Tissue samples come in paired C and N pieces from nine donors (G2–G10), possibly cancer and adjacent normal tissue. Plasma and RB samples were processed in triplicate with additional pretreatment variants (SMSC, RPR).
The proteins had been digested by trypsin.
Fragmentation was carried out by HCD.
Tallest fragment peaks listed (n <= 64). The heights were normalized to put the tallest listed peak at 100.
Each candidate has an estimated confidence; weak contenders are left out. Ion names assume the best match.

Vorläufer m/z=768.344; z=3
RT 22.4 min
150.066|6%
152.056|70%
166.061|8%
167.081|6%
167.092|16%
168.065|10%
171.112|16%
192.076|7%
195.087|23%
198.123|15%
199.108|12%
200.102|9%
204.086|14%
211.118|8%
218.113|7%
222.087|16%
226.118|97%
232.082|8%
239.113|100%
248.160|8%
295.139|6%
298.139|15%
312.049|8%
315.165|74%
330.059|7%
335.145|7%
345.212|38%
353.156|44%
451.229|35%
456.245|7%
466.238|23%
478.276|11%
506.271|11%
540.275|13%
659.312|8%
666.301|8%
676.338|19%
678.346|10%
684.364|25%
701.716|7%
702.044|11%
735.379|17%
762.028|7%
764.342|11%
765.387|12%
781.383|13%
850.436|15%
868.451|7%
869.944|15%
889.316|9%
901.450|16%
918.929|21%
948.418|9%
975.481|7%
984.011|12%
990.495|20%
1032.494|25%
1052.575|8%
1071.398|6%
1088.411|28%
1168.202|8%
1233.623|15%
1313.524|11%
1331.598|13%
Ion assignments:
218.113,y2 +QA
315.165,y3 +P
540.275,y5 +PQ
765.387,y7 +PQ
990.495,y9 +PQ
889.316,b9
1088.411,b11 +AQ
1313.524,b13 +PQ
200.102,y2-H2O
298.139,y3-NH3
Peptide: DGGGENTEEAQPQPQPQPQPQA [0.90]
Elemental formula: C94H143N29O39
Theoretical neutral mass: 2302.0098 Da
Intensity explained: 17%